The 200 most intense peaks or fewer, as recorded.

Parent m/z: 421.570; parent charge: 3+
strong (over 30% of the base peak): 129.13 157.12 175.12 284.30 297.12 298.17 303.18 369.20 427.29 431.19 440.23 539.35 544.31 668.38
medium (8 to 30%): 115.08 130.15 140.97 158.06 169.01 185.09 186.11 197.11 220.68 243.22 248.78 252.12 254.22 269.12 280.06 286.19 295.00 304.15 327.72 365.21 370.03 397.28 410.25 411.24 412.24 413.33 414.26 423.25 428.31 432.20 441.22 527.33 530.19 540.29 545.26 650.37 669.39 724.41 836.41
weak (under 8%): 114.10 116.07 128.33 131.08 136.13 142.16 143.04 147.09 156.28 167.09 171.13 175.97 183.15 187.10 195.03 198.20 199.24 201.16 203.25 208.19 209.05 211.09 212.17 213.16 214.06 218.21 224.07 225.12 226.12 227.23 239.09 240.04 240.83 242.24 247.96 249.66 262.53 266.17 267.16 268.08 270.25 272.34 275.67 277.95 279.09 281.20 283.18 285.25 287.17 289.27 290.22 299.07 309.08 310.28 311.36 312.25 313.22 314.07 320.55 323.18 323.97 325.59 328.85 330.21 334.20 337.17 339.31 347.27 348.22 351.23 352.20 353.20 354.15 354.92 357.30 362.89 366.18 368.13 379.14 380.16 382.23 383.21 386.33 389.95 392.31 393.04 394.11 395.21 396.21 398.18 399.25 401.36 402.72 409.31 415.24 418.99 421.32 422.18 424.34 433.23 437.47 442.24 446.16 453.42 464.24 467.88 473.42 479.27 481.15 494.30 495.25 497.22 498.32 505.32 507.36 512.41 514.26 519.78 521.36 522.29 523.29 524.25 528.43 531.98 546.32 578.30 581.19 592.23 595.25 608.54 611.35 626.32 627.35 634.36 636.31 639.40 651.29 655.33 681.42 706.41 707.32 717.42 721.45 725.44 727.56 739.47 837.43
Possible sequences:
* AIKNPAEVAGHR - 99%
Modified residues: none | Chemical formula: C54H91N19O16 | Intensity explained: 23% | Bond coverage: 8 of 11 | Measured neutral mass: 1261.688 Da | Order taken from the database: A1-I2, P5-A6, G10-H11
Fragment matches:
y1 175.12
b2 185.09
y4^2 220.68
b3 313.22
y3 369.20
y3 13C 370.03
b8^2 412.24
b4 427.29
b4 13C 428.31
y4 440.23
y4 13C 441.22
y5 539.35
y6-18 650.37
y6-18 13C 651.29
y6 668.38
y6 13C 669.39
b7 724.41
b7 13C 725.44
y8 836.41
y8 13C 837.43

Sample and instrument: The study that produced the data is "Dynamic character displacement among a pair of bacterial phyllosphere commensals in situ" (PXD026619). Organisms in this study: Rhizobium sp. Leaf68 and Sphingomonas sp. Leaf257. Protease for the digest: trypsin. Peptides were fragmented with HCD and the spectra were recorded on Orbitrap Fusion. Fragment masses are of low resolution, good to about 0.5 m/z.